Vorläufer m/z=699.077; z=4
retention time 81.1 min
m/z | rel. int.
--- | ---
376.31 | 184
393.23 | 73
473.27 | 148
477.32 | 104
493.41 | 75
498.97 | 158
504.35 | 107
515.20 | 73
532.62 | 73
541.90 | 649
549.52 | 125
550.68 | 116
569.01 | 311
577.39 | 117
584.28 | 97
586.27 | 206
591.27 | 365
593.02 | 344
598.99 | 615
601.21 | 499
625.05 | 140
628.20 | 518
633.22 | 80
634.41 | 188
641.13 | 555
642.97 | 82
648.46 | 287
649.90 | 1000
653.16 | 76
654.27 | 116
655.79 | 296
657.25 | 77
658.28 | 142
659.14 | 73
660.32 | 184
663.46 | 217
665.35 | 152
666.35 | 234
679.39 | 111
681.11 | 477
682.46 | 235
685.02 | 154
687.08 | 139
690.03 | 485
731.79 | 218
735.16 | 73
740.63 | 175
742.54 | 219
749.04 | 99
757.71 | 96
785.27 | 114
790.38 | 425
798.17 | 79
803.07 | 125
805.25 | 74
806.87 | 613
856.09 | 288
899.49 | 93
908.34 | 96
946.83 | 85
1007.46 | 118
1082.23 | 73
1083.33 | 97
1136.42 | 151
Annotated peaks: y1 = 376.31, y5-H3PO4 2+ = 393.23, y7-H3PO4 2+ = 493.41, y6 2+ = 498.97, y2 = 504.35, y3-NH3 = 584.28, y8 2+ = 598.99, y3 = 601.21, y10-H3PO4 2+ = 642.97, y9 2+ = 648.46, b4 = 735.16, y11 2+ = 742.54, b12-H2O 2+ = 790.38, y12 2+ = 806.87, b13 2+ = 856.09, b14 2+ = 899.49, b7 = 1082.23
Proposed peptide: (tmt)-EC(cam)SEAM(ox)EVETSVISIDS(ph)PQK(tmt)
How sure: 80%
Next best: (tmt)-EC(cam)SEAM(ox)EVETS(ph)VISIDSPQK(tmt) (confidence 10%)
Localization is not certain.
Protein: TP53-binding protein 1 (TP53BP1, Q12888)
Species: Homo sapiens
Measured neutral mass: 2792.279 Da

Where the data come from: Taxonomy: Homo sapiens. Conditions of this sample: strain: HEK293T; material: cells; extract: phosphopeptide enrichment (Fe-NTA); fraction: 3. The peptides result from digestion with trypsin. The instrument in this experiment was Orbitrap Fusion Lumos; ions were fragmented by CID. The fragment scans are low resolution (about ±0.5 m/z).